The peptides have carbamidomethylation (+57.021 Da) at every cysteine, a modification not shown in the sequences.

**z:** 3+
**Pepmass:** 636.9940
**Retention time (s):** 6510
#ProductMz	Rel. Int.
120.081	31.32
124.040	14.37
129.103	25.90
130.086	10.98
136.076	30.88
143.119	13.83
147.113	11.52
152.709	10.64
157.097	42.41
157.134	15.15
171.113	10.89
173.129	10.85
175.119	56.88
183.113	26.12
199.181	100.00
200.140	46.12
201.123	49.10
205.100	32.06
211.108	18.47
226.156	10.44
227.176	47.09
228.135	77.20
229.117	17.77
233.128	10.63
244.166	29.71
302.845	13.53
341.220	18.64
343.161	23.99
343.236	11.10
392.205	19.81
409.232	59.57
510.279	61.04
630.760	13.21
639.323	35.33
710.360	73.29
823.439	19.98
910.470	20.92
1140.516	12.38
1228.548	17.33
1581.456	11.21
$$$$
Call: LLNLDLSDDSLAETPHR
Match probability: 99%
Modifications: none
Calculated mass: 1907.9589 Da
Precursor mass error: +0.7 ppm
Share of listed intensity explained: 66%
Backbone bonds with an ion: 9 of 16
Protein: GTP cyclohydrolase 1 (folE, B4ESX9)
Position in protein: 49-65
Fragment ions: {"175.12": "y1 +R", "409.23": "y3 +PH", "510.28": "y4 +T", "639.32": "y5 +E", "710.36": "y6 +A", "823.44": "y7 +L", "910.47": "y8 +S", "227.18": "b2 +LL", "341.22": "b3 +N", "392.21": "y3-NH3", "199.18": "a2", "173.13": "int(LS-CO)", "183.11": "int(LS-H2O)", "200.14": "int(LN-CO)", "201.12": "int(LS)", "228.14": "int(LN)", "229.12": "int(LD)", "343.16": "int(NLD)"}

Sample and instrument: The study covers Candida albicans and Proteus mirabilis HI4320. Digestion of the proteins employed trypsin. Instrument of acquisition: Q Exactive HF.